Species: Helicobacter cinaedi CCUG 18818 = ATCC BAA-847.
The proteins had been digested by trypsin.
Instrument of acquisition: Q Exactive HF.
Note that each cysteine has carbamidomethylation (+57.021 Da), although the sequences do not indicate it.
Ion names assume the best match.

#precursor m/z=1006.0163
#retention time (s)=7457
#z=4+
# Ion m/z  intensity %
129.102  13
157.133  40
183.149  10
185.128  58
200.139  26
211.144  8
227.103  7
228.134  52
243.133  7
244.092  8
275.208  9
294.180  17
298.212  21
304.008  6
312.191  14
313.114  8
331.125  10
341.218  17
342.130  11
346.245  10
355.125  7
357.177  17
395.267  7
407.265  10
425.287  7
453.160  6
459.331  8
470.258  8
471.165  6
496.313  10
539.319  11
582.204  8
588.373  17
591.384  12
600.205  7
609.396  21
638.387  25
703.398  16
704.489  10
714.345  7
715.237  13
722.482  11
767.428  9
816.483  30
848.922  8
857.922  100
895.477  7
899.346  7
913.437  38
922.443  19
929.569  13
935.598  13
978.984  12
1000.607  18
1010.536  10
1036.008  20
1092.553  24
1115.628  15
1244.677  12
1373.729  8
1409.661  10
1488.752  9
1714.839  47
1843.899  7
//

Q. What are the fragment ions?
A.
129.102	y1-H2O
157.133	a2
183.149	int(LP-CO)
185.128	b2
200.139	int(AK)
211.144	int(LP)
227.103	int(EP)
228.134	int(IN)
243.133	int(IE)
244.092	int(QD)
275.208	y2
294.180	int(PLT-H2O)
298.212	b3
312.191	int(PLT)
313.114	int(QDS-H2O)
331.125	int(QDS)
341.218	int(ILN)
342.130	int(PED)
346.245	y3
357.177	int(VEQ)
395.267	b4
459.331	y4
470.258	int(LNIE)
539.319	int(PLTIN)
588.373	y5
591.384	b6-H2O
609.396	b6
638.387	int(PLTINV)
703.398	y6
715.237	int(PEDEED)
722.482	b7
816.483	y7
848.922	y15-H2O++
857.922	y15++
913.437	y16-H2O++
922.443	y16++
929.569	y8
935.598	b9
978.984	y17++
1000.607	y9
1036.008	y18++
1092.553	y19++
1115.628	y10
1244.677	y11
1373.729	y12
1488.752	y13
1714.839	y15
1843.899	y16

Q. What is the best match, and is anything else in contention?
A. AILPLTINVEQDSQDSILNIEPEDEEDAILDELAKK (confidence 0.99)

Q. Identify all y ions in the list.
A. y2, y3, y4, y5, y6, y7, y8, y9, y10, y11, y12, y13, y15, y16, y17, y18 and y19.

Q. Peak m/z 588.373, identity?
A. m/z 588.373 = y5; the last 5 residues (ELAKK), charge 1+.